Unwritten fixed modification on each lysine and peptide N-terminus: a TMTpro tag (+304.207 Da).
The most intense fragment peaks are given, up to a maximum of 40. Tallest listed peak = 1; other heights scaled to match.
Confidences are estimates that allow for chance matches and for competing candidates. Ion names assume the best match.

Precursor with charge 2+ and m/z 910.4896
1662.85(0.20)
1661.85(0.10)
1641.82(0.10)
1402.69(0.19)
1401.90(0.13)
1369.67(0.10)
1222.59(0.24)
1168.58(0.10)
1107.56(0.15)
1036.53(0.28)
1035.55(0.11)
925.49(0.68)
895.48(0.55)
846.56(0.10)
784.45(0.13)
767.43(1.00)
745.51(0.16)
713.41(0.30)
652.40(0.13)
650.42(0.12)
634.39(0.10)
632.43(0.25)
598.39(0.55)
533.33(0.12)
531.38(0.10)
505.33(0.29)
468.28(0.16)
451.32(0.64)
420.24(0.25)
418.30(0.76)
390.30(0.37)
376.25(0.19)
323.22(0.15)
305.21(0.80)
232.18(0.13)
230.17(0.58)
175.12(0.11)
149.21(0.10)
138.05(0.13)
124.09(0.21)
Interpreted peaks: 767.43 [b4+], 305.21 [whole tag], 418.30 [b1+], 925.49 [y5+], 451.32 [y1+], 598.39 [y2+], 895.48 [b5+], 390.30 [a1+], 713.41 [y3+], 505.33 [b2+], 1036.53 [y6-NH3+], 1222.59 [b8+], 1402.69 [y9+], 1107.56 [b7+], 652.40 [b3+], 1035.55 [y6-H2O+], 1369.67 [b9+], 1168.58 [y7+], 634.39 [b3-H2O+]
Call: LSFDQPN[+0.9840]DFK
ID confidence: 98%
PTMs: deamidation on N7
Elemental formula: C71[13C]14H128N14[15N]4O25
Error: -0.1 ppm
Share of listed intensity explained: 68%
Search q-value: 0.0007
From protein: Basement membrane-specific heparan sulfate proteoglycan core protein (Hspg2, Q05793)
Position in protein: 542-551
Measured neutral mass: 1818.965 Da
Stretches of unproven order: P6-N7

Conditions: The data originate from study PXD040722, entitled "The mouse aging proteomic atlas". Taxon: Mus musculus. The sample: strain: C57BL/6J; genotype: wild type; mixed in run: ages 6, 15, 24 and 30 months. The digesting enzyme was trypsin. Acquisition was done on Orbitrap Fusion Lumos.